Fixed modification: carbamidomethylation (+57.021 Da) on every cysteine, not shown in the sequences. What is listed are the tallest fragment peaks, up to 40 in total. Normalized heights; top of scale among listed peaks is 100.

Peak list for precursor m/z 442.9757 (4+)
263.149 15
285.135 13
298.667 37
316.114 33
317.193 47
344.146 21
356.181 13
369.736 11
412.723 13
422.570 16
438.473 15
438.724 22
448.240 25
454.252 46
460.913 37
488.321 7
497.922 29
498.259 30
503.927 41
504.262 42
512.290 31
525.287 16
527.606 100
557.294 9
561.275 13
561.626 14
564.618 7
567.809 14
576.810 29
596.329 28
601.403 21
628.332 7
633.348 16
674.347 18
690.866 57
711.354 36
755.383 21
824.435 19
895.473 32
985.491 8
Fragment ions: {"317.19": "y3 +AAR", "454.25": "y4 +H", "525.29": "y5 +A", "263.15": "y5++", "596.33": "y6 +A", "298.67": "y6++", "711.35": "y7 +D", "356.18": "y7++", "824.44": "y8 +L", "412.72": "y8++", "895.47": "y9 +A", "448.24": "y9++", "512.29": "y10++ +K", "576.81": "y11++ +E", "633.35": "y12++ +I", "422.57": "y12+++", "690.87": "y13++ +D", "460.91": "y13+++", "755.38": "y14++ +E", "503.93": "y14+++", "527.61": "y15+++ +A", "567.81": "y11-H2O++", "438.47": "parent-H2O++++", "438.72": "parent-NH3++++", "316.11": "AED internal", "504.26": "y14+++ M+1"}
Leading candidate: STAEDIEKALDAAHAAR
Probability: 99%
Lower-ranked matches: none close
Elemental formula: C73H121N23O28 | Share of listed intensity explained: 79% | Backbone bonds with an ion: 13 of 16 | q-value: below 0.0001 | From protein: Aldehyde dehydrogenase family protein (MXAN_5040, Q1D2C8) | Protein's organism: Myxococcus xanthus | Precursor neutral mass: 1767.874 Da

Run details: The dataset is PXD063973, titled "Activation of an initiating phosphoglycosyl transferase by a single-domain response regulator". Sample origin: Myxococcus xanthus DK 1622. Conditions of this sample: strain: DK1622 background; material: cells. Proteins were subjected to digestion with trypsin. Fragment spectra were generated by HCD and measured on Orbitrap Exploris 480.